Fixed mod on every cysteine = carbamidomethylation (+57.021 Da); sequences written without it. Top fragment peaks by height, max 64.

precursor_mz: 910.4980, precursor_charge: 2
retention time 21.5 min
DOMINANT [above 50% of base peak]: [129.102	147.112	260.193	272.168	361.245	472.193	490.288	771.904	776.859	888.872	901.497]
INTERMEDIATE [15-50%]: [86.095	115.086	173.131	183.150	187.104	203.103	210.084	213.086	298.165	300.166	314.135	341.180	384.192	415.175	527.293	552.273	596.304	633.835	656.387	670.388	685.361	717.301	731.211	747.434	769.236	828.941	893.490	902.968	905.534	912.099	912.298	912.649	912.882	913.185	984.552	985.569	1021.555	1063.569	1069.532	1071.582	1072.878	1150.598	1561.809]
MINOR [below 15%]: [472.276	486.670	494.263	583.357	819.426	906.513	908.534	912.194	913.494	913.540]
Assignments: 147.112 y1; 260.193 y2; 361.245 y3; 490.288 y4; 656.387 b5; 913.540 b8; 984.552 b9; 1071.582 b10; 129.102 y1-18; 472.276 y4-18; 819.426 y8-17; 527.293 b10-18(2+); 771.904 b15-18(2+); 828.941 b16-17(2+); 901.497 parent-18(2+); 86.095 imm(L/I)
Best hit: RWLLSAVSASGTTETLK
Confidence in the match: very high, 98%
Modified residues: none
Molecular formula: C80H134N22O26
Error: -1.4 ppm
Share of listed intensity explained: 34%
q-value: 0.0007
Neutral mass: 1818.981 Da
Residues the ladder does not order: R1-S5, A6-S8, G11-T13

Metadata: Protease: trypsin. Ion dissociation was performed by CID.